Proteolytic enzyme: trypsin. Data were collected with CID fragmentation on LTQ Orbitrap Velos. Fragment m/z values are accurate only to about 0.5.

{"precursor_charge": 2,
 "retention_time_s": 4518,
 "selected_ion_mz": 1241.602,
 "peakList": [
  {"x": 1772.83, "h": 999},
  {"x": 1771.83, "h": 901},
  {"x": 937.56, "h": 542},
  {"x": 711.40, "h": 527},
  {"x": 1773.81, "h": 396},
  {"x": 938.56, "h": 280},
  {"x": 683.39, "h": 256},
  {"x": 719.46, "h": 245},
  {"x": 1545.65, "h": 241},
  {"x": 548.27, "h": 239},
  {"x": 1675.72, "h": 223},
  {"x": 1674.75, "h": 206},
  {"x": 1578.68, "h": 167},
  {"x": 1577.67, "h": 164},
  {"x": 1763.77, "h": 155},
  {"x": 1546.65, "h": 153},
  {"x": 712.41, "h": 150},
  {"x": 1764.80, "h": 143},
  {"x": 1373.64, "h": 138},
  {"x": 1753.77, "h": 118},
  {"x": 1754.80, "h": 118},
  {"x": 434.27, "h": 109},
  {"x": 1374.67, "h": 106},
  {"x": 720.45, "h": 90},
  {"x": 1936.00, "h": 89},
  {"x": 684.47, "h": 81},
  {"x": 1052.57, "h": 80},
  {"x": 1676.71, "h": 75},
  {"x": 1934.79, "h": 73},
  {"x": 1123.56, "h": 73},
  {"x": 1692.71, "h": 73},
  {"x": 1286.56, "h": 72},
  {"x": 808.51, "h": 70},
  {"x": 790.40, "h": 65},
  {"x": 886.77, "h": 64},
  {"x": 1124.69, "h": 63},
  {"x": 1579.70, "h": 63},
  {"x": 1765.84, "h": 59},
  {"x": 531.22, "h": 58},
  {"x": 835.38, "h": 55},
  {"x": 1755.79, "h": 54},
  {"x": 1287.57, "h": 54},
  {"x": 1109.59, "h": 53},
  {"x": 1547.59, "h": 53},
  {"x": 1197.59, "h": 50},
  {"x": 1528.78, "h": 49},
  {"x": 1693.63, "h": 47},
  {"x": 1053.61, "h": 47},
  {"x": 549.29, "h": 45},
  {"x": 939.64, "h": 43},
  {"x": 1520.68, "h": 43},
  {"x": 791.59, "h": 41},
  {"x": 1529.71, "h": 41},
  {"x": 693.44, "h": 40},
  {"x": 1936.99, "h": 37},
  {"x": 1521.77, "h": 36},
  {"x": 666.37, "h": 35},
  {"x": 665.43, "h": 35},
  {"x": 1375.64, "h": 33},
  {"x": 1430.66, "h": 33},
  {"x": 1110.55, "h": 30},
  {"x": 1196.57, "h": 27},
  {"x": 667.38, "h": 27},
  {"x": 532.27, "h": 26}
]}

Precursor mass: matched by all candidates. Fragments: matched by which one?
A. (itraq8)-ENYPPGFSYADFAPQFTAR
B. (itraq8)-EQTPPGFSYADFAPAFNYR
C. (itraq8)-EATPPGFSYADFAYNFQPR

It is A, (itraq8)-ENYPPGFSYADFAPQFTAR.

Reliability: 99%
Peak labels:
* 1772.83 = y16 M+1
* 1771.83 = y16
* 937.56 = y8
* 711.40 = b3
* 938.56 = y8 M+1
* 683.39 = a3
* 719.46 = y6
* 1545.65 = b11
* 548.27 = b2
* 1674.75 = y15
* 1578.68 = y14 M+1
* 1577.67 = y14
* 1763.77 = b13
* 1546.65 = b11 M+1
* 712.41 = b3 M+1
* 1764.80 = b13 M+1
* 1373.64 = y12
* 1753.77 = y16-18
* 434.27 = b1
* 1374.67 = y12 M+1
* 720.45 = y6 M+1
* 1052.57 = y9
* 1934.79 = y17
* 1123.56 = y10
* 1692.71 = b12
* 1286.56 = y11
* 808.51 = b4
* 1124.69 = y10 M+1
* 531.22 = b2-17
* 1287.57 = y11 M+1
* 1109.59 = b7
* 1528.78 = b11-17
* 1693.63 = b12 M+1
* 1053.61 = y9 M+1
* 549.29 = b2 M+1
* 1520.68 = y13
* 1529.71 = b11-17 M+1
* 693.44 = b3-18
* 1521.77 = y13 M+1
* 1430.66 = b10
* 1110.55 = b7 M+1
* 1196.57 = b8
* 532.27 = b2-17 M+1